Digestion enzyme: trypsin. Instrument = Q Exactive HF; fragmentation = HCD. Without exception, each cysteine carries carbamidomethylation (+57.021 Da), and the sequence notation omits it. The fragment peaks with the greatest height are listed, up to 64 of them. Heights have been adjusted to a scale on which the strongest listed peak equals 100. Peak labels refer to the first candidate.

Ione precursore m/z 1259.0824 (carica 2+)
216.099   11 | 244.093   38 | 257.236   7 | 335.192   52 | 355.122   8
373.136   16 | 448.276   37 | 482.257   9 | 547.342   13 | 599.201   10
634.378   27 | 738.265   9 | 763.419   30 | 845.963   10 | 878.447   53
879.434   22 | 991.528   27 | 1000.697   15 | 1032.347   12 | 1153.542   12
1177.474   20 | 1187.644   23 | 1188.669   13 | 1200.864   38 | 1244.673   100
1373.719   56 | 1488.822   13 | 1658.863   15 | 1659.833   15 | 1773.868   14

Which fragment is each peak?
335.192	y3 +STK
448.276	y4 +L
547.342	y5 +V
634.378	y6 +S
763.419	y7 +E
878.447	y8 +D
991.528	y9 +I
1187.644	y11 +PV
1244.673	y12 +G
1373.719	y13 +E
1658.863	y16 +GDL
1773.868	y17 +D
244.093	b2 +NE
373.136	b3 +E
355.122	b3-H2O
599.201	b5-NH3
216.099	a2

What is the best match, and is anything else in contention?
NEENEQDGDLEGPVIDESVLSTK
P(correct): 99%

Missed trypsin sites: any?
No site was missed.

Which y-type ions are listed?
y3, y4, y5, y6, y7, y8, y9, y11, y12, y13, y16 and y17.

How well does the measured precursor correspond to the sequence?
The error is +4.0 ppm, given a calculated m/z of 1259.0774.

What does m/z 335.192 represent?
The annotation at m/z 335.192 is y3, which stands for the last 3 residues (STK), charge 1+.